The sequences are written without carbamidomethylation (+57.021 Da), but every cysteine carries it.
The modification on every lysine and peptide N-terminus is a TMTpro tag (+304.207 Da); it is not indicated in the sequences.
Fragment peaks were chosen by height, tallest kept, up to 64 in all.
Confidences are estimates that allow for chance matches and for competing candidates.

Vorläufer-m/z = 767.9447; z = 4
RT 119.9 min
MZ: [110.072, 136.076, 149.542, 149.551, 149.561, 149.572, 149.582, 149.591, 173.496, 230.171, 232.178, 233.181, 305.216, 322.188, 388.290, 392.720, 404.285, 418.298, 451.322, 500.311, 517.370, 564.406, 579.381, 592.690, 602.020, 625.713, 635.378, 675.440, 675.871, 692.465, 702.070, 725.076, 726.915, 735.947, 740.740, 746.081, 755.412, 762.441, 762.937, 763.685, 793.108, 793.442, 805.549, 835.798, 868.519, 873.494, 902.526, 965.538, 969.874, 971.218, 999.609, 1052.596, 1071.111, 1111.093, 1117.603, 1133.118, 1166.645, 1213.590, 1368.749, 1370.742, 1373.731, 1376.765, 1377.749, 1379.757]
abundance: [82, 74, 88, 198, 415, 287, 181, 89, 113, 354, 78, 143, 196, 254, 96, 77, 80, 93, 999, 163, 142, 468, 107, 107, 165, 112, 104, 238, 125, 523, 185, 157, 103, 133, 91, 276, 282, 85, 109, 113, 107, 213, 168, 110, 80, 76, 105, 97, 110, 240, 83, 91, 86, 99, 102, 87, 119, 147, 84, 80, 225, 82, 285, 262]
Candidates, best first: {"KFDEKENVSNCIQLK": "99%"}
Mods: only the fixed ones
Elemental formula: C111[13C]28H230N26[15N]8O39S
Share of listed intensity explained: 42%
Bonds covered: 8 of 14
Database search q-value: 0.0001
Protein match: Malignant T-cell-amplified sequence 1 (Mcts1, Q9DB27)
Protein positions: 4-18
Taxon: Mus musculus
Stretches of unproven order: K1-D3, E4-E6, V8-N10
Peak annotations: [(451.32, "y1"), (564.41, "y2"), (692.47, "y3"), (805.55, "y4"), (1379.76, "y9"), (999.61, "b3"), (500.31, "b3 2+"), (902.53, "b7 2+"), (602.02, "b7 3+"), (1052.60, "b10 2+"), (702.07, "b10 3+"), (755.41, "b11 3+"), (793.11, "b12 3+"), (835.80, "b13 3+"), (873.49, "b14 3+"), (675.44, "y3-NH3"), (763.69, "prec-NH3 4+"), (305.22, "cleaved tag"), (793.44, "b12 3+ isotope")]

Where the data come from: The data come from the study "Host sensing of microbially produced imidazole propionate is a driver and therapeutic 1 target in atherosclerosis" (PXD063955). Derived from Mus musculus. The enzyme used for digestion was trypsin. Precursors were fragmented using HCD; instrument: Orbitrap Fusion.